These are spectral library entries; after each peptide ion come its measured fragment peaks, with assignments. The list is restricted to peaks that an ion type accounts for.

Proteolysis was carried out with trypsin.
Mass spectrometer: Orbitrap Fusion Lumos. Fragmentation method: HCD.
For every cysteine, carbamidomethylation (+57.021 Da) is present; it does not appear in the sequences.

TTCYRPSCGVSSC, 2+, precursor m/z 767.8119
129.103	18	int GV-CO
133.044	18	imm. C(cam)
157.098	6	int GV
175.108	16	a2
179.049	100	y1
203.104	14	b2
248.071	6	y2-H2O
266.081	75	y2
335.103	12	y3-H2O
345.123	8	b3-H2O
353.114	35	y3
501.216	8	int PSCGV
542.221	9	b9 2+
591.757	8	b10 2+
654.308	6	a5
682.300	34	b5
758.807	6	prec-H2O 2+
853.320	18	y8
866.388	7	b7
1009.422	14	y9
1026.419	9	b8
1083.439	23	b9
1154.511	60	a10
1172.488	19	y10
1182.506	87	b10
1241.545	19	a11
1251.525	11	b11-H2O
1269.539	52	b11
1328.570	12	a12
1332.516	27	y11
1338.564	6	b12-H2O
1356.573	23	b12
Confidence: secure, 99%

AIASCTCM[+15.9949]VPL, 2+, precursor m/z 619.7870
157.135	9	a2
159.078	2	int AS
185.130	10	b2
197.130	2	int VP
229.156	100	y2
256.167	3	b3
308.076	2	int CM[+15.9949]
328.226	3	y3
407.145	3	int CM[+15.9949]V
508.194	2	int TCM[+15.9949]V
764.310	2	b7
893.330	2	b8-H2O
911.348	7	b8
946.416	3	b9-CH4SO
1010.417	4	b9
Confidence: secure, 98%